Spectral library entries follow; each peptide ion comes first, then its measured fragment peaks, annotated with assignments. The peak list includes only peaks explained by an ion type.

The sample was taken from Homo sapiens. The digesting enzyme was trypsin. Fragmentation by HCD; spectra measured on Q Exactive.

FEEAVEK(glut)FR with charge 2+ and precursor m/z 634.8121
102.055 / 16 = imm. E
112.087 / 3 = imm. R-17
120.081 / 100 = imm. F
173.093 / 5 = internal-EA-28
175.119 / 21 = y1
183.077 / 3 = internal-EA-18
201.087 / 8 = internal-EA
201.123 / 8 = internal-VE-28
229.117 / 4 = internal-VE
249.123 / 39 = a2
259.090 / 4 = internal-EE
277.118 / 24 = b2
322.187 / 6 = y2
406.161 / 7 = b3
564.316 / 12 = y3
693.358 / 23 = y4
775.396 / 3 = y5-17
792.428 / 17 = y5
863.461 / 19 = y6
974.504 / 6 = y7-18
992.505 / 31 = y7
1121.548 / 6 = y8
Estimated confidence: 90%

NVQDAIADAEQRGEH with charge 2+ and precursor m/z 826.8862
101.071 / 28 = imm. Q
110.072 / 36 = imm. H
156.077 / 40 = y1
186.124 / 99 = a2
214.119 / 45 = b2
315.130 / 29 = internal-QDA
342.179 / 18 = b3
343.160 / 9 = internal-VQD
457.204 / 22 = b4
511.215 / 20 = b5-17
528.240 / 18 = b5
626.302 / 22 = y5
711.814 / 12 = y13-17^2
755.345 / 14 = y6
941.409 / 36 = y8
1012.444 / 100 = y9
1125.531 / 39 = y10
1196.567 / 30 = y11
1311.589 / 34 = y12
1422.628 / 9 = y13-17
1439.659 / 15 = y13
Estimated confidence: 99%

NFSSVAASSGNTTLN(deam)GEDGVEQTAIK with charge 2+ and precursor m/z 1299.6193
120.081 / 22 = imm. F
129.103 / 11 = y1-18
147.113 / 19 = y1
234.124 / 59 = a2
245.092 / 11 = b2-17
258.145 / 6 = internal-SVA
260.197 / 13 = y2
262.118 / 100 = b2
331.140 / 22 = b3-18
331.232 / 18 = y3
345.177 / 10 = internal-SSVA
349.149 / 18 = b3
418.172 / 51 = b4-18
432.281 / 30 = y4
436.181 / 10 = b4
507.255 / 12 = a5
517.239 / 26 = b5-18
535.250 / 5 = b5
542.328 / 6 = y5-18
543.321 / 6 = y5-17
560.338 / 28 = y5
588.275 / 13 = b6-18
589.259 / 16 = b6-17
606.288 / 18 = b6
659.308 / 11 = b7-18
660.301 / 12 = b7-17
677.320 / 13 = b7
689.383 / 38 = y6
845.473 / 53 = y8
960.496 / 20 = y9
1089.546 / 8 = y10
1128.543 / 6 = y11-18
1146.564 / 90 = y11
1243.562 / 9 = y12-18
1244.551 / 10 = y12-17
1261.593 / 79 = y12
1374.674 / 24 = y13
1475.709 / 17 = y14
Estimated confidence: 99%

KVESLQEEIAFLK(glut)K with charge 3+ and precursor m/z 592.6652
101.071 / 24 = imm. Q
102.055 / 31 = imm. E
120.081 / 100 = imm. F
129.102 / 56 = y1-18
130.086 / 16 = y1-17
147.113 / 20 = y1
357.214 / 5 = b3
371.228 / 6 = y2-18
389.239 / 26 = y2
502.323 / 13 = y3
557.329 / 9 = b5
649.395 / 14 = y4
685.385 / 7 = b6
720.429 / 21 = y5
814.428 / 12 = b7
833.514 / 6 = y6
943.470 / 15 = b8
Estimated confidence: 90%